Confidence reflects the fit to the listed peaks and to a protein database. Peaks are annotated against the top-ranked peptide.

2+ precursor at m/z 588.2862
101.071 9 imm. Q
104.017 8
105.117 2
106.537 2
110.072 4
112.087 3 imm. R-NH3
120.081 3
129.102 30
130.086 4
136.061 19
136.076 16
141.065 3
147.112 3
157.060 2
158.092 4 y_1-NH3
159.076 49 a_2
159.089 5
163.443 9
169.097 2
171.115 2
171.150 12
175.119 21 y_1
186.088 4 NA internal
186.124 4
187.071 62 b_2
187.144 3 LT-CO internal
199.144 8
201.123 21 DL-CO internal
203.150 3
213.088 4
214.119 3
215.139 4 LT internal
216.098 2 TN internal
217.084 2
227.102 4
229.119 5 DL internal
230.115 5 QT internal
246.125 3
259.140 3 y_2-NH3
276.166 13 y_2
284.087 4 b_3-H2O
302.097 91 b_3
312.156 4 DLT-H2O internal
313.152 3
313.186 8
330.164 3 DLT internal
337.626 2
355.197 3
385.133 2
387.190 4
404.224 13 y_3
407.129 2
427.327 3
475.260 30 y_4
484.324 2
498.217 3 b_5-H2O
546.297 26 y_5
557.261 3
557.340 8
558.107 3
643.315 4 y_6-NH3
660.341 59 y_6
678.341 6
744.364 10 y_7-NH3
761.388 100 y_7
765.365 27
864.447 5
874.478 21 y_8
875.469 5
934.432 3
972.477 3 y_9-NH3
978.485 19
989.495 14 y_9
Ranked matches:
* DADLTNAAQTR - 99%
PTMs: none | Theoretical neutral mass: 1174.5578 Da | Precursor mass error: +0.0 ppm | Intensity explained: 69%

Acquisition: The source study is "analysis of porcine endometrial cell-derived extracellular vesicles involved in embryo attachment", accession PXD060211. Sample organism: Sus scrofa domesticus. The proteins had been digested by trypsin. Run on Q Exactive.